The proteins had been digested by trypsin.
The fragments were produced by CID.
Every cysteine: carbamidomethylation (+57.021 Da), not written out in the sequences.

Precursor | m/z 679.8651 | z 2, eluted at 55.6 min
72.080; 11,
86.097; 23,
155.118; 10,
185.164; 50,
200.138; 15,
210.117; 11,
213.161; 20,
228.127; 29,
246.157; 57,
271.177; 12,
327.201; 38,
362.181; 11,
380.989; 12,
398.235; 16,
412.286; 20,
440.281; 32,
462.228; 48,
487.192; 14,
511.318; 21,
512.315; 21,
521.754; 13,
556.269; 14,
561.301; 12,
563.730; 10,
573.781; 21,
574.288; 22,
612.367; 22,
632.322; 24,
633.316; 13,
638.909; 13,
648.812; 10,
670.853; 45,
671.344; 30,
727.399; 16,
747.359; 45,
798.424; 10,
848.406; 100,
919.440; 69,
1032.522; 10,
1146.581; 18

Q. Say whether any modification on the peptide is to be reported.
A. Modifications to report: none.

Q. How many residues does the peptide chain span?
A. Residue count: 13.

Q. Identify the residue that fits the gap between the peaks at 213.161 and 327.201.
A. The gap comes to 114.040. The residue that fits is asparagine (N), residue mass 114.043.

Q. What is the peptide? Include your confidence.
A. LVNLATDAVTDAR
Match confidence: confident, 99%
Lower-ranked matches: nothing close

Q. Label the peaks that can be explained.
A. [(72.080, "V immonium"), (86.097, "L/I immonium"), (185.164, "a2"), (213.161, "b2"), (246.157, "y2"), (327.201, "b3"), (398.235, "int. VNLA"), (412.286, "a4"), (440.281, "b4"), (462.228, "y4"), (511.318, "b5"), (561.301, "y5"), (573.781, "y11^2"), (612.367, "b6"), (632.322, "y6"), (670.853, "precursor-H2O^2"), (671.344, "precursor-NH3^2"), (727.399, "b7"), (747.359, "y7"), (798.424, "b8"), (848.406, "y8"), (919.440, "y9"), (1032.522, "y10"), (1146.581, "y11")]

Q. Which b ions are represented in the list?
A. b2, b3, b4, b5, b6, b7 and b8.

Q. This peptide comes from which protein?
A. Glycine dehydrogenase (gcvP1, I3R783), residues 357 to 369.

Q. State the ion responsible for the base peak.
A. You are looking at y8 at m/z 848.406, which corresponds to the last 8 residues (TDAVTDAR), charge 1+.

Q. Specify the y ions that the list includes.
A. y2, y4, y5, y6, y7, y8, y9, y10 and y11.